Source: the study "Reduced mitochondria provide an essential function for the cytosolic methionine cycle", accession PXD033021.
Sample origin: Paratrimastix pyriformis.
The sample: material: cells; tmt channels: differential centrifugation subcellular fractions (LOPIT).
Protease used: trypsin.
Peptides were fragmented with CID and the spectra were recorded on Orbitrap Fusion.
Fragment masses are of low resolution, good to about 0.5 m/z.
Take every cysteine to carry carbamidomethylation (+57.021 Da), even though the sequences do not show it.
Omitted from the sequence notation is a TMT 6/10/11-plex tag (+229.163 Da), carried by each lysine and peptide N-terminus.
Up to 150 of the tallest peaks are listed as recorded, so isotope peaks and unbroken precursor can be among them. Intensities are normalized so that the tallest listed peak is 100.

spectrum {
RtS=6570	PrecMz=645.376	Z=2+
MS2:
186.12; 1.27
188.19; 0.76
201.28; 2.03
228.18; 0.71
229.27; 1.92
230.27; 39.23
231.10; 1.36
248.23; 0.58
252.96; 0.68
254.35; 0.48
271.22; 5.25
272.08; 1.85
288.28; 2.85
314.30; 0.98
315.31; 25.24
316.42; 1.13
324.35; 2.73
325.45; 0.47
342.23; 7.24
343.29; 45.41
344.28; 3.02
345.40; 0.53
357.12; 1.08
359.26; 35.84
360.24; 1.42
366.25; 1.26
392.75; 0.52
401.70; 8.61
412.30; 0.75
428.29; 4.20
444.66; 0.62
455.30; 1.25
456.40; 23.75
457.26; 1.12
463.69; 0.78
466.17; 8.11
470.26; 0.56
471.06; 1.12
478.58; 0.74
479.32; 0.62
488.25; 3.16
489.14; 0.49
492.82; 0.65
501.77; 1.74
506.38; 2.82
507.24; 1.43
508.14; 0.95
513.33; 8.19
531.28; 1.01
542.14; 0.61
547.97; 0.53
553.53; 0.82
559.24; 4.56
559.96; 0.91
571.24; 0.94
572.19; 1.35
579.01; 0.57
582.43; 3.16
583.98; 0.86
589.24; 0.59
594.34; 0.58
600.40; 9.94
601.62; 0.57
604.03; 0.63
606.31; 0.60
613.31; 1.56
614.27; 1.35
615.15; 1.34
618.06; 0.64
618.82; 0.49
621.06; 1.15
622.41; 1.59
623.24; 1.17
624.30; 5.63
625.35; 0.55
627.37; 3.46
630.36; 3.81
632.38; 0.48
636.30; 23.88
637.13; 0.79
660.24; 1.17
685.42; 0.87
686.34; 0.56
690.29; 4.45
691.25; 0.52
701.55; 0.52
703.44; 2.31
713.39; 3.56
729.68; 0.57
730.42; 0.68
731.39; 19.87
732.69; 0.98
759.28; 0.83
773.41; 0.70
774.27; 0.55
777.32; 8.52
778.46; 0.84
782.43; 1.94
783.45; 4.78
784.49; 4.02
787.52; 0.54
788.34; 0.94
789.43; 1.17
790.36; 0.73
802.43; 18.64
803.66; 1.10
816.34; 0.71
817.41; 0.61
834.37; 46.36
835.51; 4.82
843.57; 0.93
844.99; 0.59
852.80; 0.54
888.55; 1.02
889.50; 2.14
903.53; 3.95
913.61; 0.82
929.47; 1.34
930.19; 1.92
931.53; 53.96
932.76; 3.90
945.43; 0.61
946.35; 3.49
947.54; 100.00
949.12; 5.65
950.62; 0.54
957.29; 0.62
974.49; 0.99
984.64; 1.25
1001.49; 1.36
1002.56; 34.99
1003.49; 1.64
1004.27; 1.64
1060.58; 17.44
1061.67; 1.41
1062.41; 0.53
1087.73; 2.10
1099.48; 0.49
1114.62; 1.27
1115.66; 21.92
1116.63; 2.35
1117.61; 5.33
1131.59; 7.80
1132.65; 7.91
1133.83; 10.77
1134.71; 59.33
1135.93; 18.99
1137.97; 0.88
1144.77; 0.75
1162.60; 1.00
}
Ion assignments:
* 288.28 = y2 +LR
* 359.26 = y3 +A
* 488.25 = y4 +E
* 559.24 = y5 +A
* 690.29 = y6 +M
* 777.32 = y7 +S
* 834.37 = y8 +G
* 947.54 = y9 +I
* 343.29 = b1 +I
* 456.40 = b2 +I
* 513.33 = b3 +G
* 600.40 = b4 +S
* 731.39 = b5 +M
* 802.43 = b6 +A
* 931.53 = b7 +E
* 1002.56 = b8 +A
* 1115.66 = b9 +L
* 342.23 = y3-17
* 582.43 = b4-18
* 713.39 = b5-18
* 315.31 = a1
* 428.29 = a2
* 703.44 = a5
* 903.53 = a7
* 1087.73 = a9
* 636.30 = precursor-18^2
* 360.24 = y3 isotope
* 457.26 = b2 isotope
* 489.14 = y4 isotope
* 691.25 = y6 isotope
* 778.46 = y7 isotope
* 835.51 = y8 isotope
* 1003.49 = b8 isotope
* 1116.63 = b9 isotope
Best match: IIGSMAEALR (near certain)
Modified residues: only the fixed ones; Monoisotopic mass: 1288.7376 Da; Intensity explained: 62%; Bonds covered: 9 of 9; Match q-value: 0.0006; From protein: Citrate lyase alpha chain (PAPYR_9652, A0ABQ8U7X2); Protein positions: 68-77; Measured neutral mass: 1288.737 Da